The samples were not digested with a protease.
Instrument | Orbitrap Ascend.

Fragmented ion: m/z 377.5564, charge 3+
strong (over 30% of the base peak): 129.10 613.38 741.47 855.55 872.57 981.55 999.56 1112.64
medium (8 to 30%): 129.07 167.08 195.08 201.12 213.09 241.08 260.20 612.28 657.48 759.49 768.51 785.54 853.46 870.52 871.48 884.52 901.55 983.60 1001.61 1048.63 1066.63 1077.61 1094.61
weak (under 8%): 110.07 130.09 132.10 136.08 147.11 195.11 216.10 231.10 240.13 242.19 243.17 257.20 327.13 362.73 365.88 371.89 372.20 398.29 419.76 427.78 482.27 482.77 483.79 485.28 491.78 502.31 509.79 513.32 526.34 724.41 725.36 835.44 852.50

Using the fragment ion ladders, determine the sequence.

In neutral form, the 3+ precursor at m/z 377.5564 has a mass of 1129.647 Da.

For the y series, read from the C-terminus and start from water plus a proton (19.018):
y1 132.10: +113.08 = L/I
y2 260.20: +128.10 = K
y? 657.48: +397.28 = a stretch that the mass alone does not identify
y? 785.54: +128.06 = Q
y? 872.57: +87.03 = S
y? 1001.61: +129.04 = E
The last y ion falls 129.04 short of MH+, which corresponds to E

Partial sequence: EESQ<397.28>KL. Each L may be isoleucine.

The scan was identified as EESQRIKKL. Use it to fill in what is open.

397.28 = RIK (calculated 397.280)
The whole peptide comes to 1129.646 Da, against 1129.647 measured.

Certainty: 99%
Explained peaks: b8 at 999.56, y7 at 872.57, b8-H2O at 981.55, y7-NH3 at 855.55, b7-H2O at 853.46, b2-H2O at 241.08, y2 at 260.20, y8-H2O at 983.60, y6 at 785.54, y6-NH3 at 768.51, y5 at 657.48, y8 at 1001.61, b5-H2O at 612.28, y2-NH3 at 243.17, internal SQR at 372.20, y1 at 132.10, a2 at 231.10, b6-H2O at 725.36, internal SQRI at 485.28, internal RIK at 398.29, y7-H2O^2+ at 427.78, internal SQ at 216.10, internal KK at 257.20, internal QRIK at 526.34, y2-H2O at 242.19